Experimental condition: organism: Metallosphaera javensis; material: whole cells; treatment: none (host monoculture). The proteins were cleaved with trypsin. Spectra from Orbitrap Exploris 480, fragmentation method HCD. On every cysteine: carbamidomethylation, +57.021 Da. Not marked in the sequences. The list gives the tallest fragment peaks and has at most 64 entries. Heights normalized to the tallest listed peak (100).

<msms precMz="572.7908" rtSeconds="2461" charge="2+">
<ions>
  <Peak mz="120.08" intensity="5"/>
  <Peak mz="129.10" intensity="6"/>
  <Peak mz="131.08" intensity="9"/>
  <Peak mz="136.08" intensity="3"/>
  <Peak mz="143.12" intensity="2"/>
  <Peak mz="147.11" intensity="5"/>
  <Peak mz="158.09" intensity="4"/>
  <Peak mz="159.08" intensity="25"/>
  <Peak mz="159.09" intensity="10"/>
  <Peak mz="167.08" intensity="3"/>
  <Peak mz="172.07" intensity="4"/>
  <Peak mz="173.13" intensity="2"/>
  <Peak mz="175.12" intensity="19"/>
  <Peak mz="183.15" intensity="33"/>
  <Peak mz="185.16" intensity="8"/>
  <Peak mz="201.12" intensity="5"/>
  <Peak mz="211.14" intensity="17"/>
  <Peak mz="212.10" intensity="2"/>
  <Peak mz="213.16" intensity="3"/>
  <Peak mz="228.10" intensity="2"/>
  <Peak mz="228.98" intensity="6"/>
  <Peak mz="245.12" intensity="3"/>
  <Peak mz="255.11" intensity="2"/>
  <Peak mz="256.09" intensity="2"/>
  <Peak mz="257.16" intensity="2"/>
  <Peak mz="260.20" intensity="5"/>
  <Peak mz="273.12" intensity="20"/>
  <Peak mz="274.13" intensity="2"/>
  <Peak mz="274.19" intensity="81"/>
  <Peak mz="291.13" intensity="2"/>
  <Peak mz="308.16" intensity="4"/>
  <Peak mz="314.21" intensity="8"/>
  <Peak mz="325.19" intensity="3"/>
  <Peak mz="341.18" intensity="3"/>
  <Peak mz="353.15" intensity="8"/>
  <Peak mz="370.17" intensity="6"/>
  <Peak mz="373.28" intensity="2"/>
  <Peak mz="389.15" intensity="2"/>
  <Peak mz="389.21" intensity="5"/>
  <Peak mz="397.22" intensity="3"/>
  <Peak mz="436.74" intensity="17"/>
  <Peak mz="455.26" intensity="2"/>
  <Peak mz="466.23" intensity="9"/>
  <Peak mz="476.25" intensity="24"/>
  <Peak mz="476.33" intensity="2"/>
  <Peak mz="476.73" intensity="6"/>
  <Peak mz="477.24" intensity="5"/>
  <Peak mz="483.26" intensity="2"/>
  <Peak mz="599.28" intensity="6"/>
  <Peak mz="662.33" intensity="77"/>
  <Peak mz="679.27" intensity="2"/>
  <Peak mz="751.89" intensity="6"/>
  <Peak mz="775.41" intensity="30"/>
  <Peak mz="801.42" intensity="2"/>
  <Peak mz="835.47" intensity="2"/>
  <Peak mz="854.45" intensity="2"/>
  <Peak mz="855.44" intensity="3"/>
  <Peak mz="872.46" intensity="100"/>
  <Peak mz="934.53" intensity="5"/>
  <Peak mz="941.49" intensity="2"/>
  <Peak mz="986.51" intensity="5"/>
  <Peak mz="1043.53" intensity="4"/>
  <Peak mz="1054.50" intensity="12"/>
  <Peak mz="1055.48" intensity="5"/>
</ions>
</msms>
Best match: TGNPLWSDVR, 99%
Calculated mass: 1143.5673 Da | Intensity explained: 81% | Cleavages seen: 9 of 9
Identified fragments: 131.08 a2 | 158.09 y1-NH3 | 159.08 b2 | 159.09 imm(W) | 172.07 int GN | 175.12 y1 | 183.15 int PL-CO | 211.14 int PL | 212.10 int NP | 245.12 a3 | 255.11 b3-H2O | 256.09 b3-NH3 | 257.16 y2-NH3 | 273.12 b3 | 274.19 y2 | 325.19 int NPL | 353.15 b4-NH3 | 370.17 b4 | 389.15 int WSD | 389.21 y3 | 397.22 int PLW | 436.74 y7++ | 455.26 a5 | 466.23 b5-NH3 | 476.25 y4 | 483.26 b5 | 599.28 int PLWSD | 662.33 y5 | 775.41 y6 | 854.45 y7-H2O | 855.44 y7-NH3 | 872.46 y7 | 986.51 y8 | 1043.53 y9